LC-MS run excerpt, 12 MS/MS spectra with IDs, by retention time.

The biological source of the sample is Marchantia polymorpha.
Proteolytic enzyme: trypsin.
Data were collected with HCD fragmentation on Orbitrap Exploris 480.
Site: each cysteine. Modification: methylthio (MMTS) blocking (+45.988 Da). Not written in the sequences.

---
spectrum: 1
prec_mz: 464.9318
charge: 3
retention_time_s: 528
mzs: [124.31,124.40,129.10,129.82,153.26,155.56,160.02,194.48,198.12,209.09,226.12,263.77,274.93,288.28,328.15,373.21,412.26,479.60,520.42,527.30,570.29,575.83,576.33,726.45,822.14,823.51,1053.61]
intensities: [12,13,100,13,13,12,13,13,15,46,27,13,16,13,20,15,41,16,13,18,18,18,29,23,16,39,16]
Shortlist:
1. NKPTEPPKKPEK [probable]
Elemental formula: C62H105N17O19 | Bonds covered: 5 of 11
Annotated peaks: [(373.21, "y3"), (726.45, "y6"), (823.51, "y7"), (412.26, "y7^2"), (527.30, "y9^2"), (575.83, "y10^2"), (570.29, "b5"), (129.10, "y1-H2O"), (226.12, "b2-NH3"), (328.15, "int(PTE)")]

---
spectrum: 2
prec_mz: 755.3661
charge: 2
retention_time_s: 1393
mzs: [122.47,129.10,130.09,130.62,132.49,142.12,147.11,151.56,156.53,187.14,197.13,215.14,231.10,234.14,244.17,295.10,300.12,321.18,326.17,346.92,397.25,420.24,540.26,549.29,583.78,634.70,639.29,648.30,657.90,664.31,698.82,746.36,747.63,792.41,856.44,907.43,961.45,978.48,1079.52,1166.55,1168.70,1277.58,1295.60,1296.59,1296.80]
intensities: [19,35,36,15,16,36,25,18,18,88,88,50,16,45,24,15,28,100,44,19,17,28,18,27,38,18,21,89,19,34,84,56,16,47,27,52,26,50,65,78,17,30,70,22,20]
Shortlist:
1. LTESTADKDEVSSK [confident]
Elemental formula: C61H104N16O28 | Bonds covered: 13 of 13
Annotated peaks: [(147.11, "y1"), (234.14, "y2"), (321.18, "y3"), (420.24, "y4"), (549.29, "y5"), (664.31, "y6"), (792.41, "y7"), (907.43, "y8"), (978.48, "y9"), (1079.52, "y10"), (540.26, "y10^2"), (1166.55, "y11"), (583.78, "y11^2"), (1295.60, "y12"), (648.30, "y12^2"), (698.82, "y13^2"), (215.14, "b2"), (961.45, "b9"), (129.10, "y1-H2O"), (130.09, "y1-NH3"), (1277.58, "y12-H2O"), (639.29, "y12-H2O^2"), (197.13, "b2-H2O"), (326.17, "b3-H2O"), (187.14, "a2"), (746.36, "precursor-H2O^2"), (231.10, "int(TE)")]

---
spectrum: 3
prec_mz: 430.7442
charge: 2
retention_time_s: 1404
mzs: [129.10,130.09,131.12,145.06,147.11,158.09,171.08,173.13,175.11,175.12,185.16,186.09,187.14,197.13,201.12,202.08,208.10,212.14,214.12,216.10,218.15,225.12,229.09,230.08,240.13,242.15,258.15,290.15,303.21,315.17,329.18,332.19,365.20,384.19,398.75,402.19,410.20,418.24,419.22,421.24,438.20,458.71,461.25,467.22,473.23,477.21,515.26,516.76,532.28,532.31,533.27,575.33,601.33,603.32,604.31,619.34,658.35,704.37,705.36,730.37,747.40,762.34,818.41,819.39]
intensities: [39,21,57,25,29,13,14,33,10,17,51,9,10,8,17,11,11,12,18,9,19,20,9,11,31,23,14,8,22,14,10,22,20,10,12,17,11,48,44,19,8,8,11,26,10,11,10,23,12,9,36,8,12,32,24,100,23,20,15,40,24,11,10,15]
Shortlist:
1. IQSLSNAK [confident]
Elemental formula: C36H65N11O13 | Bonds covered: 7 of 7
Annotated peaks: [(147.11, "y1"), (218.15, "y2"), (332.19, "y3"), (419.22, "y4"), (532.31, "y5"), (619.34, "y6"), (747.40, "y7"), (242.15, "b2"), (329.18, "b3"), (129.10, "y1-H2O"), (130.09, "y1-NH3"), (201.12, "y2-NH3"), (315.17, "y3-NH3"), (402.19, "y4-NH3"), (258.15, "y5-NH3^2"), (601.33, "y6-H2O"), (730.37, "y7-NH3"), (365.20, "y7-H2O^2"), (225.12, "b2-NH3")]

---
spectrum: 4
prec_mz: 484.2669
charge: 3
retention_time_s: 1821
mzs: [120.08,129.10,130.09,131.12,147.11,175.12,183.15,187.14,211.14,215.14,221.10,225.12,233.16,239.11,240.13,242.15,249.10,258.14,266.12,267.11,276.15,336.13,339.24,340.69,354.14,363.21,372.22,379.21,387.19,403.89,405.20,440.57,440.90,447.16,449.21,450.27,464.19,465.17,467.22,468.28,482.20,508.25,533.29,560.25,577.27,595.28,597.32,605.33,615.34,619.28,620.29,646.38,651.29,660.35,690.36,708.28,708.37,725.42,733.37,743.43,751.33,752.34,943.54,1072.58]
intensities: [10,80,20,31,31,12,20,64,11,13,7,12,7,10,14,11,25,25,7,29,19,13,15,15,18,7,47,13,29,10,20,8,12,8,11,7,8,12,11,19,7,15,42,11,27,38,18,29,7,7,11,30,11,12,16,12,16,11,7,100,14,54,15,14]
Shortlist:
1. IQHESIPLKEEK [confident]
Elemental formula: C64H107N17O21 | Bonds covered: 10 of 11 | Taxon: Marchantia polymorpha
Annotated peaks: [(147.11, "y1"), (276.15, "y2"), (405.20, "y3"), (533.29, "y4"), (646.38, "y5"), (743.43, "y6"), (372.22, "y6^2"), (943.54, "y8"), (1072.58, "y9"), (605.33, "y10^2"), (403.89, "y10^3"), (242.15, "b2"), (379.21, "b3"), (508.25, "b4"), (595.28, "b5"), (708.37, "b6"), (129.10, "y1-H2O"), (130.09, "y1-NH3"), (258.14, "y2-H2O"), (387.19, "y3-H2O"), (725.42, "y6-H2O"), (363.21, "y6-H2O^2"), (660.35, "y11-H2O^2"), (225.12, "b2-NH3"), (577.27, "b5-H2O"), (690.36, "b6-H2O"), (183.15, "int(IP-CO)"), (211.14, "int(IP)"), (239.11, "int(HE-CO)"), (249.10, "int(HE-H2O)"), (266.12, "int(QH)"), (267.11, "int(HE)"), (336.13, "int(HES-H2O)"), (339.24, "int(PLK)"), (354.14, "int(HES)"), (467.22, "int(HESI)"), (468.28, "int(PLKE)"), (482.20, "int(QHES)"), (597.32, "int(PLKEE)")]

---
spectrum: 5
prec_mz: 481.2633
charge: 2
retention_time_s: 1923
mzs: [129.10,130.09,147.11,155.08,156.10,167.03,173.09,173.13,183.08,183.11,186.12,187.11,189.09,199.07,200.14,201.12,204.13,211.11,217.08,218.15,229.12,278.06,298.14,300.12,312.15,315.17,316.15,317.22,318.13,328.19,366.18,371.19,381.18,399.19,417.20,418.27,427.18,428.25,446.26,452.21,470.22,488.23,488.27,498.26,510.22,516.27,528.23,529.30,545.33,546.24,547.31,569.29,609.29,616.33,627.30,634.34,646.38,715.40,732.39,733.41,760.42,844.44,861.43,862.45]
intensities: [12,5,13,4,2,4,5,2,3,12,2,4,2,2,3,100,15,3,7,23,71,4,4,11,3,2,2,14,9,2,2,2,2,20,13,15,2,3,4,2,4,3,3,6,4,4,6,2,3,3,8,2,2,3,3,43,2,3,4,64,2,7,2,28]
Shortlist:
1. VEVSETVAK [confident]
Elemental formula: C41H72N10O16 | Bonds covered: 8 of 8
Annotated peaks: [(147.11, "y1"), (218.15, "y2"), (317.22, "y3"), (418.27, "y4"), (547.31, "y5"), (634.34, "y6"), (733.41, "y7"), (862.45, "y8"), (229.12, "b2"), (328.19, "b3"), (129.10, "y1-H2O"), (130.09, "y1-NH3"), (200.14, "y2-H2O"), (529.30, "y5-H2O"), (616.33, "y6-H2O"), (715.40, "y7-H2O"), (844.44, "y8-H2O"), (211.11, "b2-H2O"), (627.30, "b6-H2O"), (201.12, "a2"), (187.11, "int(VS)"), (189.09, "int(SE-CO)"), (199.07, "int(SE-H2O)"), (217.08, "int(SE)"), (298.14, "int(EVS-H2O)"), (300.12, "int(SET-H2O)"), (316.15, "int(EVS)"), (318.13, "int(SET)"), (417.20, "int(VSET)")]

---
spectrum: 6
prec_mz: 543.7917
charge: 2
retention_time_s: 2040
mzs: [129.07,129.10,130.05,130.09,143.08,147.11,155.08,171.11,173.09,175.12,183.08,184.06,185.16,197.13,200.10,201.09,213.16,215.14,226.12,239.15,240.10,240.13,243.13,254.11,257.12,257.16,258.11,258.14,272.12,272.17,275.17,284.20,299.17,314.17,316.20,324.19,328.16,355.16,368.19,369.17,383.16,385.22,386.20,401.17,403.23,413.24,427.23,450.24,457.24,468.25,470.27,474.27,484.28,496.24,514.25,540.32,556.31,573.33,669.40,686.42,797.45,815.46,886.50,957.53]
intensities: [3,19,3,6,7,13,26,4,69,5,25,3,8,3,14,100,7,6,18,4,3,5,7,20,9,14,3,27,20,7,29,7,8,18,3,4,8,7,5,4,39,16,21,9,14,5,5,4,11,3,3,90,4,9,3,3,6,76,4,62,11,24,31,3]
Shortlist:
1. EAAELVAQQK [confident]
Elemental formula: C46H79N13O17 | Bonds covered: 9 of 9 | Taxon: Marchantia polymorpha
Annotated peaks: [(147.11, "y1"), (275.17, "y2"), (403.23, "y3"), (474.27, "y4"), (573.33, "y5"), (686.42, "y6"), (815.46, "y7"), (886.50, "y8"), (957.53, "y9"), (201.09, "b2"), (272.12, "b3"), (401.17, "b4"), (514.25, "b5"), (129.10, "y1-H2O"), (130.09, "y1-NH3"), (257.16, "y2-H2O"), (258.14, "y2-NH3"), (385.22, "y3-H2O"), (386.20, "y3-NH3"), (457.24, "y4-NH3"), (556.31, "y5-NH3"), (797.45, "y7-H2O"), (470.27, "y9-H2O^2"), (183.08, "b2-H2O"), (254.11, "b3-H2O"), (383.16, "b4-H2O"), (496.24, "b5-H2O"), (173.09, "a2"), (143.08, "int(AA)"), (171.11, "int(VA)"), (185.16, "int(LV-CO)"), (200.10, "int(AQ)"), (213.16, "int(LV)"), (215.14, "int(EL-CO)"), (243.13, "int(EL)"), (257.12, "int(QQ)"), (284.20, "int(LVA)"), (299.17, "int(VAQ)"), (314.17, "int(AEL)"), (328.16, "int(AQQ)"), (413.24, "int(AELV)"), (427.23, "int(VAQQ)")]

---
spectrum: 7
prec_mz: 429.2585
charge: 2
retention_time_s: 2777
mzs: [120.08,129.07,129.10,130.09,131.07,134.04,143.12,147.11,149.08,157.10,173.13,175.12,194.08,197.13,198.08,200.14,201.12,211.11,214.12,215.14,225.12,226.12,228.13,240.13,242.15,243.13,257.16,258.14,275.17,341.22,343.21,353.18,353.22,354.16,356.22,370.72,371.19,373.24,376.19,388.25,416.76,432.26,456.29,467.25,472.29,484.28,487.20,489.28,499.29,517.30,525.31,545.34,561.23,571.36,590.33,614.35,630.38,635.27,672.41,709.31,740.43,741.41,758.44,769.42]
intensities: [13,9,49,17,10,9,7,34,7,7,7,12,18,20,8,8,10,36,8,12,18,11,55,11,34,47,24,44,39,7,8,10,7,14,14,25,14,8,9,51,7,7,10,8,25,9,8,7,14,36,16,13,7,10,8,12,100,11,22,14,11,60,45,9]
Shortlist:
1. VQLELQK [confident]
Elemental formula: C38H68N10O12 | Bonds covered: 6 of 6
Annotated peaks: [(147.11, "y1"), (275.17, "y2"), (388.25, "y3"), (517.30, "y4"), (630.38, "y5"), (758.44, "y6"), (228.13, "b2"), (341.22, "b3"), (129.10, "y1-H2O"), (130.09, "y1-NH3"), (257.16, "y2-H2O"), (258.14, "y2-NH3"), (499.29, "y4-H2O"), (740.43, "y6-H2O"), (741.41, "y6-NH3"), (370.72, "y6-H2O^2"), (211.11, "b2-NH3"), (200.14, "a2"), (215.14, "int(LE-CO)"), (225.12, "int(LE-H2O)"), (242.15, "int(QL)"), (243.13, "int(LE)"), (353.18, "int(QLE-H2O)"), (356.22, "int(LEL)"), (371.19, "int(QLE)"), (484.28, "int(QLEL)")]

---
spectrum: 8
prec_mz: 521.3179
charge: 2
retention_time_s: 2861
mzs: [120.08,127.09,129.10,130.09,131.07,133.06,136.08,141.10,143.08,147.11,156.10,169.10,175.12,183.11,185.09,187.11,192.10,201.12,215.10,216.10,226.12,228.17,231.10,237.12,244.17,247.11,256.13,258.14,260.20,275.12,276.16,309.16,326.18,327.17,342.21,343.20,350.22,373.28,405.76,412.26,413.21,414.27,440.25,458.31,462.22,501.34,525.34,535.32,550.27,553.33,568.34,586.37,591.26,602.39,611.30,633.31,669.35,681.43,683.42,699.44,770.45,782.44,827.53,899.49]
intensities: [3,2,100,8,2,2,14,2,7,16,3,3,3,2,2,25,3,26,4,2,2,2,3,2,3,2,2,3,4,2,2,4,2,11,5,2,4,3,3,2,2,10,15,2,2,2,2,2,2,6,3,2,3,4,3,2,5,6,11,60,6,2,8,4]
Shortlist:
1. DVKPTQLLK [confident]
Elemental formula: C47H84N12O14 | Bonds covered: 7 of 8 | Taxon: Marchantia polymorpha
Annotated peaks: [(147.11, "y1"), (260.20, "y2"), (373.28, "y3"), (501.34, "y4"), (602.39, "y5"), (699.44, "y6"), (350.22, "y6^2"), (827.53, "y7"), (414.27, "y7^2"), (215.10, "b2"), (343.20, "b3"), (440.25, "b4"), (669.35, "b6"), (782.44, "b7"), (129.10, "y1-H2O"), (130.09, "y1-NH3"), (681.43, "y6-H2O"), (405.76, "y7-NH3^2"), (187.11, "a2"), (412.26, "a4"), (228.17, "int(VK)"), (309.16, "int(PTQ-H2O)"), (327.17, "int(PTQ)"), (553.33, "int(PTQLL)")]

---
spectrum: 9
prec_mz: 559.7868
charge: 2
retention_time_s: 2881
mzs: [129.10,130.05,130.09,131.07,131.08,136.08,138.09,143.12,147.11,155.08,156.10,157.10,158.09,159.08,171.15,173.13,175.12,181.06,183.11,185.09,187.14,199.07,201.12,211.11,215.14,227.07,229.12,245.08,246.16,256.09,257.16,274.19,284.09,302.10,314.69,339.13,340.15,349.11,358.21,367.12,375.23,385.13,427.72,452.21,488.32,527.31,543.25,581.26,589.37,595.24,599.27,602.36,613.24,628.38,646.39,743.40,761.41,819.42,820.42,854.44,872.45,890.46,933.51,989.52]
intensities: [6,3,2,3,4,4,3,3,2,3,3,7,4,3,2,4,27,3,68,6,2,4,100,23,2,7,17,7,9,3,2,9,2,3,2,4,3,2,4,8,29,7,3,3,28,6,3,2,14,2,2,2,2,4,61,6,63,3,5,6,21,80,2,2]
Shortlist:
1. EVEDGTLTVR [confident]
Elemental formula: C46H79N13O19 | Bonds covered: 9 of 9
Annotated peaks: [(175.12, "y1"), (274.19, "y2"), (375.23, "y3"), (488.32, "y4"), (589.37, "y5"), (646.39, "y6"), (761.41, "y7"), (890.46, "y8"), (989.52, "y9"), (229.12, "b2"), (158.09, "y1-NH3"), (257.16, "y2-NH3"), (358.21, "y3-NH3"), (628.38, "y6-H2O"), (314.69, "y6-H2O^2"), (743.40, "y7-H2O"), (872.45, "y8-H2O"), (211.11, "b2-H2O"), (340.15, "b3-H2O"), (613.24, "b6-H2O"), (201.12, "a2"), (131.08, "int(GT-CO)"), (159.08, "int(GT)"), (187.14, "int(TL-CO)"), (215.14, "int(TL)"), (227.07, "int(ED-H2O)"), (245.08, "int(ED)"), (284.09, "int(EDG-H2O)"), (302.10, "int(EDG)")]

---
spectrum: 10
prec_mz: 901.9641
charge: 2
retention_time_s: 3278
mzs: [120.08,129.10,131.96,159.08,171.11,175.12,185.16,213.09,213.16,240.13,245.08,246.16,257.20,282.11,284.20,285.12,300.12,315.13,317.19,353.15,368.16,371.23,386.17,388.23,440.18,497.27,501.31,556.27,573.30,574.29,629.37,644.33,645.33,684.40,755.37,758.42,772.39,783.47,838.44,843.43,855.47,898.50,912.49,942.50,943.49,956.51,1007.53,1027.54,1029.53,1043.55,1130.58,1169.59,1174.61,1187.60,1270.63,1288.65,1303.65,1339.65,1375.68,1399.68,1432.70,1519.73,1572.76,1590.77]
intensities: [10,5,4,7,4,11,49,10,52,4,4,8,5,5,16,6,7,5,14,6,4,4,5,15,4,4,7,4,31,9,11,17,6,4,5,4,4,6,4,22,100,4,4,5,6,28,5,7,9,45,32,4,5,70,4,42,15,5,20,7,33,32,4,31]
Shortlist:
1. IVASGSTGSSTPEQLAAAR [confident]
Elemental formula: C74H127N23O29 | Bonds covered: 17 of 18
Annotated peaks: [(175.12, "y1"), (246.16, "y2"), (317.19, "y3"), (388.23, "y4"), (501.31, "y5"), (629.37, "y6"), (758.42, "y7"), (855.47, "y8"), (956.51, "y9"), (1043.55, "y10"), (1130.58, "y11"), (1187.60, "y12"), (1288.65, "y13"), (1375.68, "y14"), (1432.70, "y15"), (1519.73, "y16"), (1590.77, "y17"), (213.16, "b2"), (284.20, "b3"), (371.23, "b4"), (838.44, "y8-NH3"), (1169.59, "y12-H2O"), (1270.63, "y13-H2O"), (1572.76, "y17-H2O"), (497.27, "b6-H2O"), (185.16, "a2"), (159.08, "int(AS)"), (171.11, "int(VA)")]

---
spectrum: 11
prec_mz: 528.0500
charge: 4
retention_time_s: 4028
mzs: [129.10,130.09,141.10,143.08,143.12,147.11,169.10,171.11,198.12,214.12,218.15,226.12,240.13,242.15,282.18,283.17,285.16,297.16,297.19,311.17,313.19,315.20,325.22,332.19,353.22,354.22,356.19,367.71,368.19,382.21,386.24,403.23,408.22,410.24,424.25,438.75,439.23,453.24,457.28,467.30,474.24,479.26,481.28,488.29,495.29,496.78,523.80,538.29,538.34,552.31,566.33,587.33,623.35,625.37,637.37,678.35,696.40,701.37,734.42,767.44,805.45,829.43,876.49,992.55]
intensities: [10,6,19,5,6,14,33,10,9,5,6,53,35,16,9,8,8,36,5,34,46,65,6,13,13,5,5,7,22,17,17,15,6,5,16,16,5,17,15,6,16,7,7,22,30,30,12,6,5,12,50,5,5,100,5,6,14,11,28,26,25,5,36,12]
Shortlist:
1. APAIAAAPAAAVAAPQAAPAAAPAK [confident]
Elemental formula: C95H157N27O27 | Bonds covered: 18 of 24
Annotated peaks: [(147.11, "y1"), (218.15, "y2"), (315.20, "y3"), (386.24, "y4"), (457.28, "y5"), (625.37, "y7"), (313.19, "y7^2"), (696.40, "y8"), (767.44, "y9"), (992.55, "y11"), (496.78, "y11^2"), (169.10, "b2"), (240.13, "b3"), (353.22, "b4"), (424.25, "b5"), (495.29, "b6"), (566.33, "b7"), (734.42, "b9"), (805.45, "b10"), (876.49, "b11"), (129.10, "y1-H2O"), (130.09, "y1-NH3"), (141.10, "a2"), (325.22, "a4"), (467.30, "a6"), (143.08, "int(AA)"), (143.12, "int(AV-CO)"), (171.11, "int(AV)"), (198.12, "int(PQ-CO)"), (214.12, "int(AAA)"), (226.12, "int(PQ)"), (242.15, "int(AAV)"), (282.18, "int(PAI)"), (297.16, "int(APQ)"), (311.17, "int(AAAP)"), (368.19, "int(AAPQ)"), (408.22, "int(PAAAP)"), (410.24, "int(PAAAV)"), (479.26, "int(PAAAPA)"), (481.28, "int(PAAAVA)")]

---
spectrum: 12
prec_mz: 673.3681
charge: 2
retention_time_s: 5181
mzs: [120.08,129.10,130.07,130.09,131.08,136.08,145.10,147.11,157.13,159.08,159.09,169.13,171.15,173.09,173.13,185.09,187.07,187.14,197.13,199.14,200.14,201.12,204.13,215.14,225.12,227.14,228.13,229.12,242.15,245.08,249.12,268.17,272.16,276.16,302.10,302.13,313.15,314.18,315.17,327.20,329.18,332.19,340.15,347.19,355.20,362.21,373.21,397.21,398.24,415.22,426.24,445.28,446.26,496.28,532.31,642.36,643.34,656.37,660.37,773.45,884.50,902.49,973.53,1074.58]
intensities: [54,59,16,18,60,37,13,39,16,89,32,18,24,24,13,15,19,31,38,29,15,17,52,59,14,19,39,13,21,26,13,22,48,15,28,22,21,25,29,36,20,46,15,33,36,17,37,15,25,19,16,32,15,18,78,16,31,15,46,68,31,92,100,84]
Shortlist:
1. SALTAELQSLQGK [confident]
Elemental formula: C57H100N16O21 | Bonds covered: 11 of 12 | Taxon: Marchantia polymorpha
Annotated peaks: [(147.11, "y1"), (204.13, "y2"), (332.19, "y3"), (445.28, "y4"), (532.31, "y5"), (660.37, "y6"), (773.45, "y7"), (902.49, "y8"), (973.53, "y9"), (1074.58, "y10"), (159.08, "b2"), (272.16, "b3"), (373.21, "b4"), (129.10, "y1-H2O"), (130.09, "y1-NH3"), (314.18, "y3-H2O"), (315.17, "y3-NH3"), (642.36, "y6-H2O"), (643.34, "y6-NH3"), (355.20, "b4-H2O"), (426.24, "b5-H2O"), (131.08, "a2"), (145.10, "int(TA-CO)"), (173.09, "int(TA)"), (173.13, "int(SL-CO)"), (187.14, "int(LT-CO)"), (197.13, "int(LT-H2O)"), (201.12, "int(SL)"), (215.14, "int(LT)"), (242.15, "int(LQ)"), (302.13, "int(TAE)"), (329.18, "int(LQS)"), (415.22, "int(LTAE)")]